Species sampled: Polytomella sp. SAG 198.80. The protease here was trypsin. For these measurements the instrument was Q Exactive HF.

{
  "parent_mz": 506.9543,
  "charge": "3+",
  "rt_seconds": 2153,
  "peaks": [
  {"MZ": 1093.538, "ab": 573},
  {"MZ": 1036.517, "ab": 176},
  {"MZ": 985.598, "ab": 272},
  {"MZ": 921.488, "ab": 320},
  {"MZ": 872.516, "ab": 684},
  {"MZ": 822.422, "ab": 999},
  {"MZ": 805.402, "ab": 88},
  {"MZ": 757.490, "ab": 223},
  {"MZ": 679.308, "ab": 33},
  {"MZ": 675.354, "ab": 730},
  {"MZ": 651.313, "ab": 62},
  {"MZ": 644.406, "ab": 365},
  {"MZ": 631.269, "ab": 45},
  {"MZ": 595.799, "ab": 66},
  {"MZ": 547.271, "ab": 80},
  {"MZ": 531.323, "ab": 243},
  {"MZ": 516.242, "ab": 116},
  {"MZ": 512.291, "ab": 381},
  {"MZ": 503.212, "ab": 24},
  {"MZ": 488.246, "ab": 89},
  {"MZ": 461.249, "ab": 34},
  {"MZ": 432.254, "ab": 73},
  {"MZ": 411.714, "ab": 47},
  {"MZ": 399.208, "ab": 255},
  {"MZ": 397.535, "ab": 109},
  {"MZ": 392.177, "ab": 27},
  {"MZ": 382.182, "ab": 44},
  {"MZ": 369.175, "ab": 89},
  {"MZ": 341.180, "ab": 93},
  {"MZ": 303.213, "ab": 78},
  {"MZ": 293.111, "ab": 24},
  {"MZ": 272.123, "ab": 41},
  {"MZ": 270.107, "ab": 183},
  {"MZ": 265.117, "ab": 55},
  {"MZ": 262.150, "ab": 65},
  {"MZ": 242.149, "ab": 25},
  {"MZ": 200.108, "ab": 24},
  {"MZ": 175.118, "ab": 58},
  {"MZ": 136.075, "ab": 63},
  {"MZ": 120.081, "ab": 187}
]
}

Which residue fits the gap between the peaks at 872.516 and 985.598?
Spacing 113.082 -> leucine or isoleucine (L/I), residue mass 113.084.

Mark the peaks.
136.075 [immonium Y], 175.118 [y1], 242.149 [b2], 303.213 [y2], 392.177 [int(YID)], 432.254 [y3], 516.242 [b4-H2O], 531.323 [y4], 644.406 [y5], 757.490 [y6], 872.516 [y7], 985.598 [y8]

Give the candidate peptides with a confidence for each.
LQEYIDILVEKR 99%

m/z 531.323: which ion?
m/z: 531.323 | Ion: y4 | Description: the last 4 residues (VEKR), charge 1+